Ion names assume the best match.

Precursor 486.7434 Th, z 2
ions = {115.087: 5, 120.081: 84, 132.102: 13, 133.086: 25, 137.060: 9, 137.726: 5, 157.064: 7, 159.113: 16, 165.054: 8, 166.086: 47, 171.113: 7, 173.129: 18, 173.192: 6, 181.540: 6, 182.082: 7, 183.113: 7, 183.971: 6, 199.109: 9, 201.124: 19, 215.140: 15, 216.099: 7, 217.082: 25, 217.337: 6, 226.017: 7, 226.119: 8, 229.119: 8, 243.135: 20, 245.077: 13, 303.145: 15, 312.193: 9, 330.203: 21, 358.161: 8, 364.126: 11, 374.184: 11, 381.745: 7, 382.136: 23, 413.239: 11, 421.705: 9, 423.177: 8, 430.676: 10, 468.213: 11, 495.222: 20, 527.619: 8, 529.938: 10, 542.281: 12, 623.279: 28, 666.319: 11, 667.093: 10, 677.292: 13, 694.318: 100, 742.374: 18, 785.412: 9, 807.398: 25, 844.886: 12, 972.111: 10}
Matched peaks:
| m/z | ion |
|---|---|
| 120.081 | F immonium |
| 166.086 | y1 |
| 217.082 | a2 |
| 245.077 | b2 |
| 364.126 | b3-H2O |
| 382.136 | b3 |
| 495.222 | b4 |
| 623.279 | b5 |
| 666.319 | a6 |
| 677.292 | b6-NH3 |
| 694.318 | b6 |
| 807.398 | b7 |
Possible peptides:
1. DEHLQALF 0.99
PTMs: none | Formula: C44H65N11O14 | Monoisotopic mass: 971.4712 Da | Error: +1.0 ppm | Matched intensity: 47% | Backbone bonds with an ion: 6 of 7 | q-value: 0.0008 | From protein: EPM2A-interacting protein 1 (EPM2AIP1, Q7L775) | Protein positions: 577-584 | Precursor neutral mass: 971.472 Da

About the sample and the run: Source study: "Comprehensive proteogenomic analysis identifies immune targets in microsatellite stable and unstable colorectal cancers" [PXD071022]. Biological source: Homo sapiens. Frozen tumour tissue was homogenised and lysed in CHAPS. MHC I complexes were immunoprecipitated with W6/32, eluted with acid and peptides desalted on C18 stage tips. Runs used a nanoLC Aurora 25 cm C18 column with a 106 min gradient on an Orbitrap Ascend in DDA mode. The sample: material: primary tumor tissue (large intestine); clinical group: colorectal adenocarcinoma; extract: HLA class I peptides (W6/32 immunoprecipitation). Prep note: protease digestion skipped. Acquired on Orbitrap Ascend.